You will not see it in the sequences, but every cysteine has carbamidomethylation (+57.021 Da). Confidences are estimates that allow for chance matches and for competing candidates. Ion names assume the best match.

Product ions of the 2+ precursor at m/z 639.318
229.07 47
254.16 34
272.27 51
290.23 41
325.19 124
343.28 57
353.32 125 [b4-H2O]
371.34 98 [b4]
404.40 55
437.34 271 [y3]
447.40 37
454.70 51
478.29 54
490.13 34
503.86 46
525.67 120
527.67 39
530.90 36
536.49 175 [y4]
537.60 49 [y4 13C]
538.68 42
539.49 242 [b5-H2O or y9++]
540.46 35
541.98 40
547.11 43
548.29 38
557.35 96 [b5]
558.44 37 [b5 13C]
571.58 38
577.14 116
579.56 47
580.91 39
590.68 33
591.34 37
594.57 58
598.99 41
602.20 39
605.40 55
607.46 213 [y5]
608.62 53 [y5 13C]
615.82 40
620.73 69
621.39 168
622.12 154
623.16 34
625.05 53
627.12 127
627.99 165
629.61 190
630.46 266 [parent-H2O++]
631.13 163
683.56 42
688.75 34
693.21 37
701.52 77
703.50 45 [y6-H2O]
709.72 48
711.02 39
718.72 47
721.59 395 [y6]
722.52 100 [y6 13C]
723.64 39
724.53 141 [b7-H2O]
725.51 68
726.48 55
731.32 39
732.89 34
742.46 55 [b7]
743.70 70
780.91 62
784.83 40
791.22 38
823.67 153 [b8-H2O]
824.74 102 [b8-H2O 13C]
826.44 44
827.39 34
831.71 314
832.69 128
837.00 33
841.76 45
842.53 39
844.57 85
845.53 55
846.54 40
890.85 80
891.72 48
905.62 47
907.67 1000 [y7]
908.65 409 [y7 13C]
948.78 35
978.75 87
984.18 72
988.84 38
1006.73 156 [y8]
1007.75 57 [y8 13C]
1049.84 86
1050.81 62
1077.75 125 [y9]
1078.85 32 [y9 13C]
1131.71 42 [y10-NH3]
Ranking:
* EAAVWNAVFDR, 0.99
Modified residues: none
Chemical formula: C58H84N16O17
Bond coverage: 7 of 10
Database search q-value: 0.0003
Observed mass: 1276.621 Da
Residues whose order the peaks leave open: E1-A2, F9-R11

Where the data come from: Source species: Selaginella moellendorffii. Sample conditions: run type: fraction series; material: green tissue; extract: native protein extract, size exclusion chromatography; fraction: SEC fraction 30. Proteins were cut into peptides with trypsin. Instrument | Orbitrap Fusion Lumos. MS2 resolution: low (0.5 m/z tolerance).